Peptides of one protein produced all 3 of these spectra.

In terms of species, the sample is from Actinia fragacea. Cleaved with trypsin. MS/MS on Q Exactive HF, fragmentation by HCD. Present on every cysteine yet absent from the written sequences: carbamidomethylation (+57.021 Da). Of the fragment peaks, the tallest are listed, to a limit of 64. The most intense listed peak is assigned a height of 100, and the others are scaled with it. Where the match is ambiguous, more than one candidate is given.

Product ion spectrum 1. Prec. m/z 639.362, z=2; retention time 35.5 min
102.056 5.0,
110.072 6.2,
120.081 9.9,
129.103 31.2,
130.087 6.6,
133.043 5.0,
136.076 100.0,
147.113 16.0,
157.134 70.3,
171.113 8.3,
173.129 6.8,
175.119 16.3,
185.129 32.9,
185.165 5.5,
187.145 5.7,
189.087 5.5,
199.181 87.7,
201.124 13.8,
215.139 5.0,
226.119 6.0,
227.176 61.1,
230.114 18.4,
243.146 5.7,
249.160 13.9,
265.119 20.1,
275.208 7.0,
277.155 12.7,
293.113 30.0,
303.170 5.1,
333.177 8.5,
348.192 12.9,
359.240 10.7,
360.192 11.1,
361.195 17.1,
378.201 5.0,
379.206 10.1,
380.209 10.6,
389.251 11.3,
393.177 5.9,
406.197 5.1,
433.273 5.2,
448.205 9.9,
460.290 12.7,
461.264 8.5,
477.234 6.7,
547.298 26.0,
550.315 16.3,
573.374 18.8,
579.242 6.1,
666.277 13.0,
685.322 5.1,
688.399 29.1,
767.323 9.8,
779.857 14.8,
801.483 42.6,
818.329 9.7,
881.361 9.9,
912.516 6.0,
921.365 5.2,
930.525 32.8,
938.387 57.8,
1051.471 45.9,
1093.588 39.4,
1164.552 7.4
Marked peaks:
mz,ion
136.076,immonium Y
157.134,a2
801.483,y7
1093.588,y9
185.129,b2
930.525,y8
129.103,y1-H2O
293.113,int YE
688.399,y6
547.298,y9 2+
265.119,int YE-CO
573.374,y5
147.113,y1
249.160,int LY-CO
348.192,b3
277.155,int LY
460.290,y4
389.251,y3
275.208,y2
477.234,b4
130.087,y1-NH3
912.516,y8-H2O
243.146,int NK
406.197,int LYE
102.056,immonium E
Possible peptides:
#1 ALYELDLANKK | firm

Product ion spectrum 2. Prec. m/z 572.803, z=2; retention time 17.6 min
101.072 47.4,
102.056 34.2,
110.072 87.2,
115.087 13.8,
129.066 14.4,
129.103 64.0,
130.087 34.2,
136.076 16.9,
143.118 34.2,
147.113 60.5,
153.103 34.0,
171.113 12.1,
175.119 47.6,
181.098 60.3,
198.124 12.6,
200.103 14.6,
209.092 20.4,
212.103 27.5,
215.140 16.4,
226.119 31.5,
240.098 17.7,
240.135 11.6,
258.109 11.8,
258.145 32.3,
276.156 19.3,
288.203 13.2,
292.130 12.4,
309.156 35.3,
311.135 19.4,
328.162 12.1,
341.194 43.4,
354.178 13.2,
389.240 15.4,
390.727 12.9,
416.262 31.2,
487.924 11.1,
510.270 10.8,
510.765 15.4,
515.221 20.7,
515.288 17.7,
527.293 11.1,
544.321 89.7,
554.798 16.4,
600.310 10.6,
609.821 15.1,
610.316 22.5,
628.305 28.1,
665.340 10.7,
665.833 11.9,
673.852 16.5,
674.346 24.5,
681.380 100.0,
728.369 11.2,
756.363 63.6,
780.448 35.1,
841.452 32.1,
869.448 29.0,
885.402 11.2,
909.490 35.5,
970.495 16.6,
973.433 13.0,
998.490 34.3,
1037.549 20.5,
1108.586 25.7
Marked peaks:
mz,ion
129.103,y1-H2O
756.363,b6
147.113,y1
101.072,immonium Q
998.490,b8
102.056,immonium E
130.087,y1-NH3
258.145,y2-H2O
841.452,a7
869.448,b7
628.305,b5
515.221,b4
276.156,y2
515.288,y8 2+
970.495,a8
389.240,y3
728.369,a6
600.310,a5
Possible peptides:
#1 DRDQLQLEK | firm

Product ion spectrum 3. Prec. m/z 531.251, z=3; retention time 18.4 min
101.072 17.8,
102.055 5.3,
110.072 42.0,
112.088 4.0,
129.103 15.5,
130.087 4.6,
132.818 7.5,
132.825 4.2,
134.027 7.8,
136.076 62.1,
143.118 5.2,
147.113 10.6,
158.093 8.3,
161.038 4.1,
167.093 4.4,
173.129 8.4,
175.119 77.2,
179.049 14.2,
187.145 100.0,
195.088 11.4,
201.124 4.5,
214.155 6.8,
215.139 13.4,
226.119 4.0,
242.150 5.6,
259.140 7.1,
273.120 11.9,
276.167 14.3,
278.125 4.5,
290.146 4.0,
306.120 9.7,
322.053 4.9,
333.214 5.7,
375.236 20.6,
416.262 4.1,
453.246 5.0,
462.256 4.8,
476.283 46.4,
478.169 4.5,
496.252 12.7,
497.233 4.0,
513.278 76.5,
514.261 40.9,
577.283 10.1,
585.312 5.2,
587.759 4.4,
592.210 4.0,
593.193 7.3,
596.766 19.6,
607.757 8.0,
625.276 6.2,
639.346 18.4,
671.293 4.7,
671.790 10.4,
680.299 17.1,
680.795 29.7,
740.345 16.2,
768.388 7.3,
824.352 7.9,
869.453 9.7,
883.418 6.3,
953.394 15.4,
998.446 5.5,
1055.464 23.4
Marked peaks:
mz,ion
187.145,a2
175.119,y1
136.076,immonium Y
476.283,y4
110.072,immonium H
680.795,y12-NH3 2+
1055.464,y9
375.236,y3
596.766,y10 2+
639.346,y5
101.072,immonium Q
680.299,y12-H2O 2+
953.394,b9
276.167,y2
215.139,b2
195.088,int GH
173.129,int TV-CO
158.093,y1-NH3
824.352,b8
768.388,y6
259.140,y2-NH3
214.155,int LQ-CO
883.418,y7
625.276,y11 2+
242.150,int LQ
998.446,y8
102.055,immonium E
201.124,int TV
587.759,y10-H2O 2+
167.093,int GH-CO
112.088,immonium R-NH3
Possible peptides:
#1 TLQGHGDDEYTVTR | firm

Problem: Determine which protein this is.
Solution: Major antigen-like (LOC116302483, A0A6P8IMP2, Actinia tenebrosa).